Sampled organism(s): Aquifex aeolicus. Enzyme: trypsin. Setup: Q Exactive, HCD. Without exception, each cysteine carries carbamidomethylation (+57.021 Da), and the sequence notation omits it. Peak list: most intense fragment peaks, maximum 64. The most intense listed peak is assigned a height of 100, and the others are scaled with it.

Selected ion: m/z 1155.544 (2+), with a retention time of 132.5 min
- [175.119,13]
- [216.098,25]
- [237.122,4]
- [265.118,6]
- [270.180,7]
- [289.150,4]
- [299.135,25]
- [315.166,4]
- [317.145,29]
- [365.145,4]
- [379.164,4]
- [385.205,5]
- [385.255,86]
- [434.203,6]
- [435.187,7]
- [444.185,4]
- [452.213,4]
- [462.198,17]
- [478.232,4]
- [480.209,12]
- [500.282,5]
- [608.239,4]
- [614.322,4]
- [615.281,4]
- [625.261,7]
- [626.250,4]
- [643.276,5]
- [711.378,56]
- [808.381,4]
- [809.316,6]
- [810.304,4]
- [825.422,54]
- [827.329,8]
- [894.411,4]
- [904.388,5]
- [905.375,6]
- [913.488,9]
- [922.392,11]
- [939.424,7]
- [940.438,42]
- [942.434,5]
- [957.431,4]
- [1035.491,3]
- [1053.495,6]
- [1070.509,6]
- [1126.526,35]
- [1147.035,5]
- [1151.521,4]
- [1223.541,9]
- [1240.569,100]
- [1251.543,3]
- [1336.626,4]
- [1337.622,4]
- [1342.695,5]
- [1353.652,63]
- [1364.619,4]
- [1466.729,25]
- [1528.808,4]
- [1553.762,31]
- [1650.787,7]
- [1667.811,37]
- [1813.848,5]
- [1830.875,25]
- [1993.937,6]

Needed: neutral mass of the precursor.
With 1.00728 as the proton mass, (m/z − 1.00728) × 2 = 2309.073 Da.

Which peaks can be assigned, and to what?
{"175.119": "y1", "216.098": "b2", "237.122": "int(TY-CO)", "265.118": "int(TY)", "289.150": "a3", "299.135": "b3-H2O", "315.166": "int(NSL)", "317.145": "b3", "365.145": "int(YNS)", "385.255": "y3", "452.213": "a4", "462.198": "b4-H2O", "478.232": "int(YNSL)", "480.209": "b4", "500.282": "y4", "614.322": "y5", "625.261": "b5-H2O", "626.250": "b5-NH3", "643.276": "b5", "711.378": "y6", "825.422": "y7", "939.424": "b8-H2O", "957.431": "b8", "1053.495": "b9-NH3", "1070.509": "b9", "1126.526": "y9", "1147.035": "precursor-NH3++", "1223.541": "y10-NH3", "1240.569": "y10", "1336.626": "y11-NH3", "1337.622": "y11-NH3 iso1", "1353.652": "y11", "1466.729": "y12", "1553.762": "y13", "1650.787": "y14-NH3", "1667.811": "y14", "1813.848": "y15-NH3", "1830.875": "y15", "1993.937": "y16"}

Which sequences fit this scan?
TNTYYNSLINWDNPNDPIR, 0.99